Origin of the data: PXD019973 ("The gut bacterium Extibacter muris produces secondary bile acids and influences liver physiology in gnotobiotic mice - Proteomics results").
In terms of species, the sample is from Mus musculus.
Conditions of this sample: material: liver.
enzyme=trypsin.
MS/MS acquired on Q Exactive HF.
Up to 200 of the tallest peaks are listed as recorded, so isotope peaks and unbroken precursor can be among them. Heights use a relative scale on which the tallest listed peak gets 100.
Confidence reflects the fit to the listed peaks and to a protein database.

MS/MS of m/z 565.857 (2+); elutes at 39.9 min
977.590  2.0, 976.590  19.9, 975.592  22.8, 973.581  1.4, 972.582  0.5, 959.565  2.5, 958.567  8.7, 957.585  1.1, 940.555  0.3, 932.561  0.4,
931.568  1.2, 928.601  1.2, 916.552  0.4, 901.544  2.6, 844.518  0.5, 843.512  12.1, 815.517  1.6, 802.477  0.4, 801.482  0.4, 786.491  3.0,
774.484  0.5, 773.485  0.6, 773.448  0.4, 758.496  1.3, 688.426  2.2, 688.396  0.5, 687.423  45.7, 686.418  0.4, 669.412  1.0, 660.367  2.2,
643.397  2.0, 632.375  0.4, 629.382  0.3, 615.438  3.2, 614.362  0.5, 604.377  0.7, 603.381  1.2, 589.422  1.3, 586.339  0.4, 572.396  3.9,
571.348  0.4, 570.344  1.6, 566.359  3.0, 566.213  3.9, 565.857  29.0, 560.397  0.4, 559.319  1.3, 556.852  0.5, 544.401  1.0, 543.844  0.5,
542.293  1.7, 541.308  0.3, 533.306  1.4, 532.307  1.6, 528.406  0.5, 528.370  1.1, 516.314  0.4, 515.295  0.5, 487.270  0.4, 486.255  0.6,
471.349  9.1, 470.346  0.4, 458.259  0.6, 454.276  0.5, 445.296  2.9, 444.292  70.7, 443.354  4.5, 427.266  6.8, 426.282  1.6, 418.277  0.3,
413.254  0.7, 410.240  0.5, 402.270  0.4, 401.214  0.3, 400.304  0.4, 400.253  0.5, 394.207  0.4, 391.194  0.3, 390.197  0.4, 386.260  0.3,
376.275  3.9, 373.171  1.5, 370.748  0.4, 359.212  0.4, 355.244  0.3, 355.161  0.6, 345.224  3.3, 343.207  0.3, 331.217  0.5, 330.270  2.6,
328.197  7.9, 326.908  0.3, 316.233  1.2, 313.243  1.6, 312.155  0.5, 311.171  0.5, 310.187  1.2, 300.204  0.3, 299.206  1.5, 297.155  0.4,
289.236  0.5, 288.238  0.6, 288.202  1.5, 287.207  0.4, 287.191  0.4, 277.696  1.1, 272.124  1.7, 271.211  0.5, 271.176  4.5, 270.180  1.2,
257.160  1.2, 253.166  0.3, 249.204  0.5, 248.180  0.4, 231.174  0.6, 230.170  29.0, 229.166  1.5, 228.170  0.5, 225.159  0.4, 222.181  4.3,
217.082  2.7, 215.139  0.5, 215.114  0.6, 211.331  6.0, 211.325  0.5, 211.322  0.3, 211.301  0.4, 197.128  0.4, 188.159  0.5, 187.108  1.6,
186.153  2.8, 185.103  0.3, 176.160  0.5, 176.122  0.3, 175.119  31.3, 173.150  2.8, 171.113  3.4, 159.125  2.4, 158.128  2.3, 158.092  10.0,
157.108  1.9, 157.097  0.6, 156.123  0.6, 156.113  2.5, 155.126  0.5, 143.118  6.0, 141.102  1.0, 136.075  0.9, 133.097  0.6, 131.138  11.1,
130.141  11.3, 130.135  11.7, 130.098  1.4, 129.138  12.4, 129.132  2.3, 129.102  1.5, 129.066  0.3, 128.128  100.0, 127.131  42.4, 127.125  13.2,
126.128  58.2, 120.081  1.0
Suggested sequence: (tmt)-KLTDVGIR
Confidence: moderate
Other contenders: K(tmt)LTDVGIR [very weak]
Source protein: Long-chain specific acyl-CoA dehydrogenase, mitochondrial (Acadl, P51174) | Location: 43-50 | Taxon: Mus musculus | Neutral mass: 1129.699 Da
Assignments (top candidate): reporter ion at 128.128, y_4 at 444.292, reporter ion at 126.128, b_4 at 687.423, reporter ion at 127.131, y_1 at 175.119, cleaved tag at 230.170, precursor^2 at 565.857, reporter ion at 127.125, reporter ion at 129.138, b_6 at 843.512, reporter ion at 130.135, reporter ion at 130.141, reporter ion at 131.138, y_1-NH3 at 158.092, b_2 at 471.349, y_3-NH3 at 328.197, y_4-NH3 at 427.266, int GI-CO at 143.118, y_2-NH3 at 271.176, a_2 at 443.354, b_3 at 572.396, int GI at 171.113, y_3 at 345.224, precursor^2+i at 566.359, b_5 at 786.491, y_4+i at 445.296, int TD at 217.082, a_1 at 330.270, reporter ion at 129.132, b_4+i at 688.426, y_6 at 660.367, y_1-H2O at 157.108, int DVG at 272.124, y_5-NH3 at 542.293, a_6 at 815.517, y_4-H2O at 426.282, int VG-CO at 129.102, int TDVG at 373.171, y_2 at 288.202, y_5 at 559.319, a_5 at 758.496, int VGI at 270.180, a_3 at 544.401, b_4-H2O at 669.412, b_6-H2O^2 at 413.254, cleaved tag+i at 231.174, int VG at 157.097, int LT at 215.139, precursor-H2O^2 at 556.852, b_6+i at 844.518, y_7 at 773.448, int LT-H2O at 197.128, y_5-H2O at 541.308, y_1+i at 176.122